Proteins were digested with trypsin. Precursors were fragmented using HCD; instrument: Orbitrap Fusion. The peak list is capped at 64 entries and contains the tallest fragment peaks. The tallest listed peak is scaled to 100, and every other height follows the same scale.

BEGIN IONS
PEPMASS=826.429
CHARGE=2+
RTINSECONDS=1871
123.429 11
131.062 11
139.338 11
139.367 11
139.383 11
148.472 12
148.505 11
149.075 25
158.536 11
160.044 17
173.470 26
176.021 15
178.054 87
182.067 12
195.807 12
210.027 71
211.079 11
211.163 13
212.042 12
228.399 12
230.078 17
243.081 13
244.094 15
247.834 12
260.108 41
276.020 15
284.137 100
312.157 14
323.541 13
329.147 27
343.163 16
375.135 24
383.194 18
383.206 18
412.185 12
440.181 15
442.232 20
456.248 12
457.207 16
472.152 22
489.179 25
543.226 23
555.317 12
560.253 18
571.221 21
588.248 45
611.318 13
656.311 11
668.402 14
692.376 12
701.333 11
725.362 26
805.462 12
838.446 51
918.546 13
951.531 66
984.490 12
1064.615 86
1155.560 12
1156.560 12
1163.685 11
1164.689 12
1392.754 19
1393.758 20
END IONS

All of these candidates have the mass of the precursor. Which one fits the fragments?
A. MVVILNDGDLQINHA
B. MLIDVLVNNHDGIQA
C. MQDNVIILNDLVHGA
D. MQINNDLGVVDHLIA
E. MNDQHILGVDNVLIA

C. Count of matched b and y ions: 0 for A, 0 for B, 14 for C, 3 for D and 3 for E.

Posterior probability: 99%
Fragment assignments: [(230.078, "int. DN"), (243.081, "b2-NH3"), (244.094, "int. QD"), (260.108, "b2"), (284.137, "y3"), (329.147, "int. DNV"), (343.163, "int. LND"), (375.135, "b3"), (383.206, "y4"), (442.232, "int. DNVI"), (456.248, "int. ILND"), (457.207, "int. QDNV"), (472.152, "b4-NH3"), (489.179, "b4"), (560.253, "a5"), (571.221, "b5-NH3"), (588.248, "b5"), (611.318, "y6"), (701.333, "b6"), (725.362, "y7"), (838.446, "y8"), (951.531, "y9"), (1064.615, "y10"), (1163.685, "y11"), (1164.689, "y11 isotope"), (1392.754, "y13"), (1393.758, "y13 isotope")]